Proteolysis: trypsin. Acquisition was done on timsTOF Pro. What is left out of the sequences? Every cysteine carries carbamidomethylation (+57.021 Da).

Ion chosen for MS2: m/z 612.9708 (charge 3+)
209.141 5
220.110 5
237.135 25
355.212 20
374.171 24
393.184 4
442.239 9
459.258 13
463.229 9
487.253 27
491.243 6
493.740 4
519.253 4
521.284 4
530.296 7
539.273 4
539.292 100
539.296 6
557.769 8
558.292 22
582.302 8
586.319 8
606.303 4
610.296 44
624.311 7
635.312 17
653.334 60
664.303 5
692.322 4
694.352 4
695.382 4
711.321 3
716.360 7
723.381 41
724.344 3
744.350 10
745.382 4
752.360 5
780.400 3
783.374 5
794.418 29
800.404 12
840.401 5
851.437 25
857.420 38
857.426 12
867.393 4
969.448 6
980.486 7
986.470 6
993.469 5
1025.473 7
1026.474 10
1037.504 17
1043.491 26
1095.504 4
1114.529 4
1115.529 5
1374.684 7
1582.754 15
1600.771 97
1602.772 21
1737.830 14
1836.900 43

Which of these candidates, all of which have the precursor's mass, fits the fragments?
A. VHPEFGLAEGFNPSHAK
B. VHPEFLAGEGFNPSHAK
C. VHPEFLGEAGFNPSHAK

B, which is VHPEFLAGEGFNPSHAK. Matched fragment ions of the b and y series: 20 for A, 24 for B and 20 for C.

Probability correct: 99%
Fragment assignments:
539.292 y5+
1600.771 y15+
653.334 y6+
610.296 b5+
1836.900 parent+
723.381 b6+
794.418 b7+
487.253 internal PEFL
1043.491 y10+
851.437 b8+
237.135 b2+
374.171 internal PEF
558.292 internal PEFLA
355.212 y3+
1037.504 b10+
1582.754 y15-H2O+
1737.830 y16+
800.404 y7+
857.426 y8+
1026.474 y10-NH3+
442.239 y4+
463.229 b4+
582.302 a5+
557.769 y11++
1025.473 y10-H2O+
980.486 b9+
1374.684 y13+
969.448 y9-NH3+
986.470 y9+
783.374 y7-NH3+
752.360 y14++
1115.529 y11+ 13C
840.401 y8-NH3+
209.141 a2+
1114.529 y11+
695.382 a6+
393.184 internal PSHA
521.284 y5-H2O+
519.253 b10++
493.740 y9++